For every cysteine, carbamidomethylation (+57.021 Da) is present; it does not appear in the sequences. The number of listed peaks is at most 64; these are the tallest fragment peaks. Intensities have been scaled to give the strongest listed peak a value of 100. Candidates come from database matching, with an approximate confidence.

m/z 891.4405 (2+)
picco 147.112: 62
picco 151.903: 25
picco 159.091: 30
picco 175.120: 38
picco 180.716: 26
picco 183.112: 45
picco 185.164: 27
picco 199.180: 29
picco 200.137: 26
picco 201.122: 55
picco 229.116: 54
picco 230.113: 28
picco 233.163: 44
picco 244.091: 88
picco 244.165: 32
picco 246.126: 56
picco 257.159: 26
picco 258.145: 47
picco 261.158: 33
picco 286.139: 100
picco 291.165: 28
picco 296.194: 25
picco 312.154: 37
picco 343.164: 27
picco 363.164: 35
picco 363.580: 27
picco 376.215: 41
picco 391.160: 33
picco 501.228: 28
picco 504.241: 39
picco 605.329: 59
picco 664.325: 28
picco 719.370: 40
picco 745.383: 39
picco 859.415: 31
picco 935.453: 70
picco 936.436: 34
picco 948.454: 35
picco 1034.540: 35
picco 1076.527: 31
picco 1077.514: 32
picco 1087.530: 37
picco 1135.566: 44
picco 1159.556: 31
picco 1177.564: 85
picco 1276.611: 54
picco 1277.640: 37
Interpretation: VEGLM[Oxidation]TTVHSYTATQK [0.90]
Modified residues: oxidation on M5
Chemical formula: C76H124N20O27S
Calculated monoisotopic mass: 1780.8666 Da
Precursor mass error: -0.1 ppm
Matched intensity: 26%
Bonds covered: 6 of 15
Observed mass: 1780.866 Da
Peptide ends: one end was not made by the enzyme
Order not fixed by the main ion series: V1-E2, L4-T6, T7-V8, H9-A13, T14-Q15
Fragment matches: y1 (147.112) | a2 (201.122) | b2 (229.116) | y2-H2O (257.159) | a3 (258.145) | b3 (286.139) | y3 (376.215) | y8 (935.453) | y10 (1135.566)

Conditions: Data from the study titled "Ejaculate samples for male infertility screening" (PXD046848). The sample was obtained from Homo sapiens. Sample details: material: spermatozoa; clinical group: healthy normozoospermic fertile. Proteolytic enzyme: trypsin. Acquisition instrument: Q Exactive HF.